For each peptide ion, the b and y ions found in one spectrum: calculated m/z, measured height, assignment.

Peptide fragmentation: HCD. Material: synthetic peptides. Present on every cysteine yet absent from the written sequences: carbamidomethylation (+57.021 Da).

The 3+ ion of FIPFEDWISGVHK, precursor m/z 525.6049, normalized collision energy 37
147.113 : 0.13 = y(1)
261.160 : 0.21 = b(2)
264.150 : 0.07 = y(5)(2+)
284.172 : 0.74 = y(2)
383.240 : 0.06 = y(3)
440.262 : 0.22 = y(4)
527.294 : 1.00 = y(5)
609.301 : 0.02 = y(10)(2+)
640.378 : 0.33 = y(6)
657.828 : 0.16 = y(11)(2+)
826.457 : 0.28 = y(7)
941.484 : 0.32 = y(8)
1070.526 : 0.41 = y(9)
1217.595 : 0.25 = y(10)

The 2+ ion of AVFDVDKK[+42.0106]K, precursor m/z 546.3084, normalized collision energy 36
147.113 : 0.23 = y(1)
171.113 : 0.64 = b(2)
317.218 : 0.72 = y(2)
318.181 : 0.02 = b(3)
330.208 : 0.18 = y(5)(2+)
387.721 : 0.28 = y(6)(2+)
433.208 : 0.07 = b(4)
445.313 : 0.44 = y(3)
461.256 : 0.85 = y(7)(2+)
510.790 : 0.08 = y(8)(2+)
560.340 : 0.56 = y(4)
659.409 : 0.71 = y(5)
774.436 : 0.89 = y(6)
775.398 : 0.46 = b(7)
921.504 : 1.00 = y(7)
1020.572 : 0.02 = y(8)

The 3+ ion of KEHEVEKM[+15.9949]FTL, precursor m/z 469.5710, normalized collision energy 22
132.102 : 0.43 = y(1)
233.150 : 0.14 = y(2)
262.627 : 0.08 = b(4)(2+)
312.161 : 0.20 = b(5)(2+)
376.682 : 0.08 = b(6)(2+)
395.204 : 0.11 = b(3)
442.233 : 0.12 = y(7)(2+)
506.755 : 0.02 = y(8)(2+)
514.247 : 0.04 = b(8)(2+)
524.246 : 0.12 = b(4)
587.782 : 0.29 = b(9)(2+)
623.315 : 0.04 = b(5)
638.306 : 1.00 = b(10)(2+)
639.805 : 0.05 = y(10)(2+)
655.348 : 0.08 = y(5)
752.357 : 0.06 = b(6)
784.391 : 0.17 = y(6)
880.452 : 0.02 = b(7)
883.459 : 0.04 = y(7)

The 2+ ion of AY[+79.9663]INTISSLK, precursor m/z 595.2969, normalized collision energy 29
147.113 : 0.09 = y(1)
260.197 : 0.07 = y(2)
315.074 : 1.00 = b(2)
428.158 : 0.22 = b(3)
434.261 : 0.31 = y(4)
547.345 : 0.17 = y(5)
648.393 : 0.22 = y(6)
762.436 : 0.72 = y(7)
875.520 : 0.78 = y(8)
1118.549 : 0.07 = y(9)

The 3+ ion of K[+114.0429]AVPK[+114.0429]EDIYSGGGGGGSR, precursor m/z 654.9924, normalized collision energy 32
175.119 : 0.03 = y(1)
274.133 : 0.01 = y(7)(2+)
314.182 : 0.14 = b(2)
346.160 : 0.02 = y(9)(2+)
376.194 : 0.02 = y(4)
413.251 : 0.70 = b(3)
427.691 : 0.02 = y(10)(2+)
433.215 : 0.05 = y(5)
441.246 : 0.02 = b(6)(2+)
490.237 : 0.09 = y(6)
498.759 : 0.04 = b(7)(2+)
510.303 : 0.02 = b(4)
547.258 : 0.20 = y(7)
555.301 : 0.03 = b(8)(2+)
604.280 : 0.60 = y(8)
606.268 : 0.01 = y(13)(2+)
680.349 : 0.02 = b(10)(2+)
691.312 : 1.00 = y(9)
727.337 : 0.02 = y(14)(2+)
752.441 : 0.02 = b(5)
775.863 : 0.43 = y(15)(2+)
825.398 : 0.06 = y(16)(2+)
854.375 : 0.61 = y(10)
881.484 : 0.03 = b(6)
967.459 : 0.08 = y(11)
996.511 : 0.06 = b(7)
1082.486 : 0.07 = y(12)
1109.595 : 0.08 = b(8)
1211.529 : 0.07 = y(13)
1453.667 : 0.01 = y(14)

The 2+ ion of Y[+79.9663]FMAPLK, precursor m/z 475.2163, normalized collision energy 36
147.113 : 0.39 = y(1)
260.197 : 0.20 = y(2)
357.250 : 1.00 = y(3)
391.105 : 0.38 = b(2)
428.287 : 0.42 = y(4)
522.146 : 0.04 = b(3)
559.327 : 0.27 = y(5)
706.396 : 0.10 = y(6)